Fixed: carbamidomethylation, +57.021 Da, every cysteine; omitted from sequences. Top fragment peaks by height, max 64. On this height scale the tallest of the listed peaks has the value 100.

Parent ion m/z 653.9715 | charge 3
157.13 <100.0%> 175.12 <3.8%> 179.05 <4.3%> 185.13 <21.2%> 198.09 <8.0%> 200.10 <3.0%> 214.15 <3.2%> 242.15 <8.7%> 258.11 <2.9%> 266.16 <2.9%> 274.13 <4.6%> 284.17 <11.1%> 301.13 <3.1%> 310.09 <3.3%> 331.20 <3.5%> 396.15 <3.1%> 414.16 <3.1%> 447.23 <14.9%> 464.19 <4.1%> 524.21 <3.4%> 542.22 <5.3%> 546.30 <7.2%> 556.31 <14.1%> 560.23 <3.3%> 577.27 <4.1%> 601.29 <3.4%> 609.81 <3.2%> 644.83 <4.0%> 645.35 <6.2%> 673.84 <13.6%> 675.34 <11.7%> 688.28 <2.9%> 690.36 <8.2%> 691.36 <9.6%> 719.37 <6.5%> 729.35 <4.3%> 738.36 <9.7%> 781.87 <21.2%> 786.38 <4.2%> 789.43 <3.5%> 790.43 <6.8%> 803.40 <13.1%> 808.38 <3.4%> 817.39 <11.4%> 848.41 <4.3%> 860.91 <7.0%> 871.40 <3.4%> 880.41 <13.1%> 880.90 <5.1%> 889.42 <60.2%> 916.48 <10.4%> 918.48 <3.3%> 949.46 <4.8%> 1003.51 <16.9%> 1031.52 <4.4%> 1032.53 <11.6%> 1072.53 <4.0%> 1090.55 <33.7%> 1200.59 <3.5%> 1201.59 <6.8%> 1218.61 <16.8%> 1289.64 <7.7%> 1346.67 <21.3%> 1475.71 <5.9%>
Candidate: QLEHVMDSATEYPQSPK - 0.90
Modified residues: none
Calculated mass: 1958.9044 Da
Explained intensity: 9%
Bonds covered: 7 of 16
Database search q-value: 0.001
Neutral mass: 1958.893 Da
Ions assigned:
157.13 <100.0%>[unknown] 175.12 <3.8%>[unknown] 179.05 <4.3%>[unknown] 185.13 <21.2%>[unknown] 198.09 <8.0%>[unknown] 200.10 <3.0%>[unknown] 214.15 <3.2%>[a2] 242.15 <8.7%>[b2] 258.11 <2.9%>[unknown] 266.16 <2.9%>[unknown] 274.13 <4.6%>[unknown] 284.17 <11.1%>[unknown] 301.13 <3.1%>[unknown] 310.09 <3.3%>[unknown] 331.20 <3.5%>[y3] 396.15 <3.1%>[unknown] 414.16 <3.1%>[unknown] 447.23 <14.9%>[unknown] 464.19 <4.1%>[unknown] 524.21 <3.4%>[unknown] 542.22 <5.3%>[unknown] 546.30 <7.2%>[unknown] 556.31 <14.1%>[y5] 560.23 <3.3%>[unknown] 577.27 <4.1%>[unknown] 601.29 <3.4%>[unknown] 609.81 <3.2%>[unknown] 644.83 <4.0%>[unknown] 645.35 <6.2%>[unknown] 673.84 <13.6%>[unknown] 675.34 <11.7%>[unknown] 688.28 <2.9%>[unknown] 690.36 <8.2%>[unknown] 691.36 <9.6%>[unknown] 719.37 <6.5%>[y6] 729.35 <4.3%>[unknown] 738.36 <9.7%>[b6] 781.87 <21.2%>[unknown] 786.38 <4.2%>[unknown] 789.43 <3.5%>[unknown] 790.43 <6.8%>[unknown] 803.40 <13.1%>[unknown] 808.38 <3.4%>[unknown] 817.39 <11.4%>[unknown] 848.41 <4.3%>[y7] 860.91 <7.0%>[unknown] 871.40 <3.4%>[unknown] 880.41 <13.1%>[unknown] 880.90 <5.1%>[unknown] 889.42 <60.2%>[unknown] 916.48 <10.4%>[unknown] 918.48 <3.3%>[unknown] 949.46 <4.8%>[y8] 1003.51 <16.9%>[unknown] 1031.52 <4.4%>[unknown] 1032.53 <11.6%>[unknown] 1072.53 <4.0%>[unknown] 1090.55 <33.7%>[unknown] 1200.59 <3.5%>[unknown] 1201.59 <6.8%>[unknown] 1218.61 <16.8%>[unknown] 1289.64 <7.7%>[unknown] 1346.67 <21.3%>[unknown] 1475.71 <5.9%>[unknown]
Likely also present: AIGSASEGAQSSLQEVYHK/3 at m/z 654.65, with 185.13 is b2, 284.17 is y2, 447.23 is y3, 546.30 is y4, 675.34 is y5, 803.40 is y6, 916.48 is y7, 1003.51 is y8, 1090.55 is y9, 1218.61 is y10, 1289.64 is y11, 1346.67 is y12, 1475.71 is y13

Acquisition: The biological material was derived from Cricetulus griseus. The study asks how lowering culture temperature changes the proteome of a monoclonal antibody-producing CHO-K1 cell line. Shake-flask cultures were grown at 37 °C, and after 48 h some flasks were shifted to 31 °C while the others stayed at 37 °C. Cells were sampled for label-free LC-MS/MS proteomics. Experimental condition: strain: CHO-K1 (monoclonal antibody producing); material: cells; medium: SFM-II; treatment: temperature shift to 31 °C. Digestion: trypsin. Data were collected with HCD fragmentation on Orbitrap Eclipse.